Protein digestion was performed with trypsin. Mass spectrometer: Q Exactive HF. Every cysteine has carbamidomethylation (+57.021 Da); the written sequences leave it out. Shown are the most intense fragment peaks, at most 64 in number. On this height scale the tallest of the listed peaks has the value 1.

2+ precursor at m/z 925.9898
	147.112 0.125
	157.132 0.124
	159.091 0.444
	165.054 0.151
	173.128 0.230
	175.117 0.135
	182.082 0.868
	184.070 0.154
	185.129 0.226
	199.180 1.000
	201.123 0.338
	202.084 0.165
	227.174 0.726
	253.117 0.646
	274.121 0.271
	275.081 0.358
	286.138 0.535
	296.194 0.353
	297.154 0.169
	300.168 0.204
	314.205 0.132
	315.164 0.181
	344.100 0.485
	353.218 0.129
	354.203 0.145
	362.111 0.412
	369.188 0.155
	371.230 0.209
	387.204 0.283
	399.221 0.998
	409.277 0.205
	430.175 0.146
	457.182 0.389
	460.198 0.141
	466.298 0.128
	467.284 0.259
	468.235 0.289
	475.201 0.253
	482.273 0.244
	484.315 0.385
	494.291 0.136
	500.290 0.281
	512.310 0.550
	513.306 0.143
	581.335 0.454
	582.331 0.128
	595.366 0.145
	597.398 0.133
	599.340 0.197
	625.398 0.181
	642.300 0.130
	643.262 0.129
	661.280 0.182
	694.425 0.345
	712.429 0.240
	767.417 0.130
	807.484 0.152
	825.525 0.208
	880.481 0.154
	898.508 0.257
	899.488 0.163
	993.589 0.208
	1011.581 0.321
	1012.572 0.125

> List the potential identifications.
{"LLGDILSLWLCNSLAY": "firm"}

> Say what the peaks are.
a2	199.18
b4	399.22
y1	182.08
b2	227.17
y2	253.12
b5	512.31
int LGD	286.14
int CNS-H2O	344.10
W immonium	159.09
int CNS	362.11
a5	484.32
int ILS-H2O	296.19
b7-H2O	694.43
b9	1011.58
int SLW	387.20
int LSLW	500.29
b7	712.43
a4	371.23
b9-H2O	993.59
int NSL	315.16
b6	625.40
int NSL-H2O	297.15
b8-H2O	807.48
int WLC	460.20
b5-H2O	494.29
a6	597.40
int ILS	314.21

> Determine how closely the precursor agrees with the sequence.
A theoretical m/z of 925.9897 puts the error at +0.1 ppm.

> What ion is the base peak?
The peak at m/z 199.180 belongs to a2, i.e. the first 2 residues (LL), charge 1+, minus CO.

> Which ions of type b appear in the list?
b2, b4, b5, b6, b7 and b9.